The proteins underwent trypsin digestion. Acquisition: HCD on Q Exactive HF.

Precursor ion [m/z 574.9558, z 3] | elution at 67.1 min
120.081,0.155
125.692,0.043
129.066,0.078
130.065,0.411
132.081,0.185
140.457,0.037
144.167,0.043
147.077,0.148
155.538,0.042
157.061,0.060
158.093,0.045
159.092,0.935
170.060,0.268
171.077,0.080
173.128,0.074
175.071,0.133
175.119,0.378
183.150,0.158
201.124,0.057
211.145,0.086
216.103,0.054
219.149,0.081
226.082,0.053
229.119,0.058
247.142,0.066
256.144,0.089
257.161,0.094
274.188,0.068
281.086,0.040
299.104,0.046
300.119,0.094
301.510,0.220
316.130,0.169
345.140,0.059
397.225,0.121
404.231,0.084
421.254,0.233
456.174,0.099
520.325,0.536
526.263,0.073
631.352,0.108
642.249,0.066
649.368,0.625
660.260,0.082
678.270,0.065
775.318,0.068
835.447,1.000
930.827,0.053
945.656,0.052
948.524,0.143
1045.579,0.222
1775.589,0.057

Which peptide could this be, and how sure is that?
- SSSTEWPLWEVFVR - firm, 99%

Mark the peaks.
y1 +R = 175.119; y2 +V = 274.188; y3 +F = 421.254; y4 +V = 520.325; y5 +E = 649.368; y6 +W = 835.447; y7 +L = 948.524; y8 +P = 1045.579; b2 +SS = 175.071; b6 = 678.270; b7 +P = 775.318; y1-17 = 158.093; y2-17 = 257.161; y3-17 = 404.231; y5-18 = 631.352; b2-18 = 157.061; b4-18 = 345.140; b6-18 = 660.260; a2 = 147.077; internal PL-28 = 183.150; internal EV-28 = 201.124; internal PL = 211.145; internal VF-28 = 219.149; internal EV = 229.119; internal VF = 247.142; internal EW = 316.130; internal WPL = 397.225; internal EWPL = 526.263; F immonium = 120.081; W immonium = 159.092

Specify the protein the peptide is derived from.
1,2-phenylacetyl-CoA epoxidase subunit B (paaB, A0ABY6I8L5), residues 2 to 15.

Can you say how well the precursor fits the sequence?
Computed m/z 574.9544, giving +2.5 ppm error.